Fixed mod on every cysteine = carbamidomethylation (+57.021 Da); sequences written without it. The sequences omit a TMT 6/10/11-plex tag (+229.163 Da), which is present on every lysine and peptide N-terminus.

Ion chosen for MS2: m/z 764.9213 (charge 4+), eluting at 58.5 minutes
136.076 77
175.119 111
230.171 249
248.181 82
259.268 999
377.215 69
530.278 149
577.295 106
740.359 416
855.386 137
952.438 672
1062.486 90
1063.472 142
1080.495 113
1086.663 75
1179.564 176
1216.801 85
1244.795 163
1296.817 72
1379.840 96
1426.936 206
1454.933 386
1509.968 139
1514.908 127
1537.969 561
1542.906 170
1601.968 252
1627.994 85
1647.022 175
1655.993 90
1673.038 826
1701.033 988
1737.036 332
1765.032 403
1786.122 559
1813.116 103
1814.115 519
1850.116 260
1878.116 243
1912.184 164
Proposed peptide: NADKKPLM[Oxidation]YIVQPDYAETTR
P(correct): 0.99
Alternatives: n/a
Mods: oxidation on M8; Chemical formula: C128[13C]12H225N30[15N]3O40S; Mass error: -2.0 ppm; Matched intensity: 65%; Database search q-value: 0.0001; Taxon: Bacillus subtilis
Explained peaks: {"136.08": "imm. Y", "175.12": "y1", "230.17": "whole tag", "377.22": "y3", "530.28": "b3", "577.30": "y5", "740.36": "y6", "855.39": "y7", "952.44": "y8", "1062.49": "y9-H2O", "1063.47": "y9-NH3", "1080.50": "y9", "1179.56": "y10", "1216.80": "a5", "1244.80": "b5", "1426.94": "a7", "1454.93": "b7", "1537.97": "b8-CH4SO", "1601.97": "b8", "1701.03": "b9-CH4SO", "1737.04": "a9", "1765.03": "b9", "1814.12": "b10-CH4SO", "1850.12": "a10", "1878.12": "b10"}

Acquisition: The sample comes from Bacillus subtilis PY79. Sample conditions: strain: PY79; material: mature spores; extract: high pH reversed-phase peptide fraction; fraction: 5. The protease used was trypsin. Measured on Orbitrap Fusion.